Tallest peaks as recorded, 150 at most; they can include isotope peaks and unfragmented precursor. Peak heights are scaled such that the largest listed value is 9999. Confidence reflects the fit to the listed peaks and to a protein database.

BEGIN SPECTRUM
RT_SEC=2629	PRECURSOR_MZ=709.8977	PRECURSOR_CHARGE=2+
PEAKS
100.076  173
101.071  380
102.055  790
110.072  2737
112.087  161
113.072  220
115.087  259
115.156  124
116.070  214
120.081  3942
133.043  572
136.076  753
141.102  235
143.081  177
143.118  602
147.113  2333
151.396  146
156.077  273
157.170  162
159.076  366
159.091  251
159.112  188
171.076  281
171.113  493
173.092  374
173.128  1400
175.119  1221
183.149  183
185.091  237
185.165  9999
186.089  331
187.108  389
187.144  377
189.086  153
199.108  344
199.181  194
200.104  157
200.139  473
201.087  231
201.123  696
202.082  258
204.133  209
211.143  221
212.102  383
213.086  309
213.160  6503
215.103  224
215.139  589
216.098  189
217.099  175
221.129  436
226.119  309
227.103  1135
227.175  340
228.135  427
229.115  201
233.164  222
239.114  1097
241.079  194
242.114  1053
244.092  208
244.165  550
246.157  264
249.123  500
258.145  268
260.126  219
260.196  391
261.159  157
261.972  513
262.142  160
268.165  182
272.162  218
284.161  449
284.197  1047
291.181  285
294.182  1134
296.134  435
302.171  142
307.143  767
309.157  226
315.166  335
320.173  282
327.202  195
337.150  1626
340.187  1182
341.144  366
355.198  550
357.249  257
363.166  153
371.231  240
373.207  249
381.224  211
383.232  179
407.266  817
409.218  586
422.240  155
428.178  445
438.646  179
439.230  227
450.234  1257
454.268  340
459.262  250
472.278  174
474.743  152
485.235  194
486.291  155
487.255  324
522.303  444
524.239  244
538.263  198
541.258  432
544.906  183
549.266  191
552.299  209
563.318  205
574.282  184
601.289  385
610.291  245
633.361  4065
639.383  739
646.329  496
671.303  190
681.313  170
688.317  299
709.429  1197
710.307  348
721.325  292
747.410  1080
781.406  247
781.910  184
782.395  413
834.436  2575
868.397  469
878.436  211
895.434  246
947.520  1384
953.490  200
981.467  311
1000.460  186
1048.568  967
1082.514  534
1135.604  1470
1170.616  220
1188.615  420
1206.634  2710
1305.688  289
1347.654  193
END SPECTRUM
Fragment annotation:
y1: 147.113
y2: 294.182
y3: 407.266
y5: 633.361
y6: 747.410
y7: 834.436
y8: 947.520
y9: 1048.568
y10: 1135.604
y11: 1206.634
b2: 213.160
b3: 284.197
b4: 371.231
b5: 472.278
b5-H2O: 454.268
a2: 185.165
internal VA-CO: 143.118
internal AS: 159.076
internal ST-H2O: 171.076
internal VA: 171.113
internal TL-CO: 187.144
internal ST: 189.086
internal PE-CO: 199.108
internal SN: 202.082
internal NP: 212.102
internal TL: 215.139
internal PE: 227.103
internal LF-CO: 233.164
internal AST-H2O: 242.114
internal VAS: 258.145
internal AST: 260.126
internal LF: 261.159
internal STL-H2O: 284.161
internal STL: 302.171
internal LSN: 315.166
internal PEL: 340.187
internal NPE: 341.144
internal ASTL: 373.207
internal SNPE: 428.178
internal PELF: 487.255
E immonium: 102.055
F immonium: 120.081
Top candidate: IVASTLSNPELFK
Probability: 99%
Theoretical neutral mass: 1417.7817 Da
Intensity explained: 57%
Backbone bonds with an ion: 10 of 12
Stretches of unproven order: I1-V2, P9-E10
Probably co-isolated: SLHTLFGDELC[Carbamidomethyl]K, charge 2, m/z 710.35; its peaks: b2 201.123, y2 307.143, b4 439.230, y4 549.266, y8 981.467, y9 1082.514

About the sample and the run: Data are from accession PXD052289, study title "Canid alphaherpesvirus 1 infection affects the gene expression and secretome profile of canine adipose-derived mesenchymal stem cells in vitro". organism=Canis lupus familiaris. Proteins were subjected to digestion with trypsin. The peptides were measured on Q Exactive Plus.